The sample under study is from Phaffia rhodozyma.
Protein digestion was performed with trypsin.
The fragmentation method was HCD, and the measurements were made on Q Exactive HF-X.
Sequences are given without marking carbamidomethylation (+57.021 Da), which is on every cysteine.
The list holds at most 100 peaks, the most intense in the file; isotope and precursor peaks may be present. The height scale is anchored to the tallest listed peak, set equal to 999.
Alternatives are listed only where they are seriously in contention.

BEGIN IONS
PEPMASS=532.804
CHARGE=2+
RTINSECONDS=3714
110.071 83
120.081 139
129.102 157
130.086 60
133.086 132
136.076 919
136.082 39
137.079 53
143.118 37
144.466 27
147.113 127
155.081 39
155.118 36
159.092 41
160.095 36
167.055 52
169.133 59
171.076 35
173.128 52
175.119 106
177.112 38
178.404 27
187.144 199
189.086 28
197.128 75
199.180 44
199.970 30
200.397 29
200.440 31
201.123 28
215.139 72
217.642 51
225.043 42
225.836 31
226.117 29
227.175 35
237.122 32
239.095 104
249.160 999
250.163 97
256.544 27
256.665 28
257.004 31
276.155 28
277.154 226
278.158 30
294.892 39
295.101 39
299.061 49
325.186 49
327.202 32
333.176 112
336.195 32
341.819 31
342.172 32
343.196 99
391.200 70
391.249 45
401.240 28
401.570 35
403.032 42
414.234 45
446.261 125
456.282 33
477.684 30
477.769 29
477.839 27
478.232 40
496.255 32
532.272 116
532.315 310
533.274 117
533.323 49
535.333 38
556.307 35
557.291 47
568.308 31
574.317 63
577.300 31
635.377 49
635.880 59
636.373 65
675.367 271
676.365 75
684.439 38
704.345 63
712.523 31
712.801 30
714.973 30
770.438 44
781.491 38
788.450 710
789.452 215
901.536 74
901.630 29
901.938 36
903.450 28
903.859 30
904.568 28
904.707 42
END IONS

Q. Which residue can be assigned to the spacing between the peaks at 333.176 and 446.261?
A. The match is leucine or isoleucine (L/I): gap 113.085, residue mass 113.084.

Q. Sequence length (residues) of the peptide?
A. 9 residues in total.

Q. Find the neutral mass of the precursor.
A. In daltons, 1063.593, from (m/z − 1.00728) × 2.

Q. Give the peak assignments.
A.
129.10  y1-H2O
130.09  y1-NH3
136.08  imm. Y
137.08  imm. Y isotope
147.11  y1
187.14  int. LT-CO
197.13  int. LT-H2O
199.18  int. IL-CO
215.14  int. LT
227.18  int. IL
249.16  a2
250.16  a2 isotope
276.16  y2
277.15  b2
278.16  b2 isotope
325.19  int. LTQ-H2O
333.18  y3
343.20  int. LTQ
446.26  y4
456.28  int. ILTQ
556.31  y5-H2O
557.29  y5-NH3
574.32  y5
675.37  y6
676.37  y6 isotope
770.44  y7-H2O
788.45  y7
789.45  y7 isotope
901.54  y8

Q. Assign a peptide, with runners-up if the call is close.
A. YILTQLGEK 99%

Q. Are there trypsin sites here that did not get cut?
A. It has none.

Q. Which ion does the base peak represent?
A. m/z 249.160 corresponds to a2, i.e. the first 2 residues (YI), charge 1+, minus CO.